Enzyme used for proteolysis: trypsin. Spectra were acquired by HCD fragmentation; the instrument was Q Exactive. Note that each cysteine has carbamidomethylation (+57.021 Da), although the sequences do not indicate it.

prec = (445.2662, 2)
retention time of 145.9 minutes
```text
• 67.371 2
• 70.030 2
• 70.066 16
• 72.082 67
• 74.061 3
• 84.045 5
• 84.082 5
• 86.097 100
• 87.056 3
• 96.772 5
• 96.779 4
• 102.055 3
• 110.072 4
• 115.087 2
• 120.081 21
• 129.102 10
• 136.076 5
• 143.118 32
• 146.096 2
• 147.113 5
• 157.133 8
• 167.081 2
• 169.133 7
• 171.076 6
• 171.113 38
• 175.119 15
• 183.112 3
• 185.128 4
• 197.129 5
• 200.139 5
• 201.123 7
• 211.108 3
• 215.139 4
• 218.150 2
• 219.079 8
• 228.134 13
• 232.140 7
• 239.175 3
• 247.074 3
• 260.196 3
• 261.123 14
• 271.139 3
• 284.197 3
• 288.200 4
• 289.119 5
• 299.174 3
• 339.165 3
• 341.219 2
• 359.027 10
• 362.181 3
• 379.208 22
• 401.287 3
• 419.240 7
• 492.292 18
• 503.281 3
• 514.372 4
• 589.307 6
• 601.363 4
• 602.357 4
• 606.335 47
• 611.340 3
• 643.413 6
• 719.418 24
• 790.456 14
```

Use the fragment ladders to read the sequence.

The 2+ precursor ion, m/z 445.2662, has neutral mass 888.518 Da.

We read the y series from the C-terminus, starting from water plus a proton (19.018):
y1 175.119: +156.101 = R
y2 232.140: +57.021 = G
y3 379.208: +147.068 = F
y4 492.292: +113.084 = L/I
y5 606.335: +114.043 = N
y6 719.418: +113.083 = L/I
y7 790.456: +71.038 = A
From the final y ion to the whole peptide (MH+): 99.07 = V

Starting from a proton (1.007), the b series reads from the N-terminus:
b2 171.113: +170.106 = a gap, perhaps A + V, or G + L/I
b3 284.197: +113.084 = L/I

The spectrum is assigned to VAINIFGR, calculated mass 888.518 Da. Note that the steps do not separate L from I.

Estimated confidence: firm
Assignments: 72.082: Imm-V; 86.097: Imm-L/I; 87.056: Imm-N; 120.081: Imm-F; 143.118: a2; 157.133: int. AI-CO; 171.113: b2; 175.119: y1; 185.128: int. AI; 200.139: int. IN-CO; 228.134: int. IN; 232.140: y2; 284.197: b3; 299.174: int. AIN; 341.219: int. INI; 362.181: y3-NH3; 379.208: y3; 492.292: y4; 589.307: y5-NH3; 606.335: y5; 719.418: y6; 790.456: y7